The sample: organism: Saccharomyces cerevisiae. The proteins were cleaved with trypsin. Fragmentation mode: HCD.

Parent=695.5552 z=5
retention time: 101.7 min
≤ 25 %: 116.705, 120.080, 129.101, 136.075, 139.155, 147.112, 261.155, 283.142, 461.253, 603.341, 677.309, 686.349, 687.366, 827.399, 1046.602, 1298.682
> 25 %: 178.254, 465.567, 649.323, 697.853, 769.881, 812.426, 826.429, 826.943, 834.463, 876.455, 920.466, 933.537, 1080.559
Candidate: FLKDVDWDKLDYLVIDTPPGTSDEHISINK
ID confidence: 0.60
Close rivals: anything else (prob. 0.40)
What each peak is: imm F 120.080, y1-18 129.101, imm Y 136.075, y1 147.112, b2 261.155, y13^3 465.567, b5 603.341, y12^2 649.323, y13^2 697.853, b12^2 769.881, b13^2 826.429, b18-17^2 1080.559